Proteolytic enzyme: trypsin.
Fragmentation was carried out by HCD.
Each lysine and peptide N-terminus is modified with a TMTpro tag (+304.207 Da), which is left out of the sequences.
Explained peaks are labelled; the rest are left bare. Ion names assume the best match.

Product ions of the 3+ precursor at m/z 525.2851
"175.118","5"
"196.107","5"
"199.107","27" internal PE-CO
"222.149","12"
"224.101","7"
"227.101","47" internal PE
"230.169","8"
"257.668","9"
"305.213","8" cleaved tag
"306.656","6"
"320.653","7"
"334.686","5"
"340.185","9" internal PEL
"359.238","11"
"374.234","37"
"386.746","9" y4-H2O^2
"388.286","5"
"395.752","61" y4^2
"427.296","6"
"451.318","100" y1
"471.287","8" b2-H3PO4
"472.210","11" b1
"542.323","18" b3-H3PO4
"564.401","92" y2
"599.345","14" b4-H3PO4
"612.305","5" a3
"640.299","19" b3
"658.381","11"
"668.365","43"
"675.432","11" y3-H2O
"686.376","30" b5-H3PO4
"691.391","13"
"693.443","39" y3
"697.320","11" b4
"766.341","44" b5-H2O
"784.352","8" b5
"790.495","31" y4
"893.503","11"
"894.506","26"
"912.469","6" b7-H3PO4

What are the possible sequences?
1. S(ph)PAGSPELK	0.99

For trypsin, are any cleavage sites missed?
No missed sites.

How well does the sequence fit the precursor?
The mass error is -4.8 ppm, as the calculated m/z is 525.2876.

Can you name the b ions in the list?
b1, b3, b4 and b5.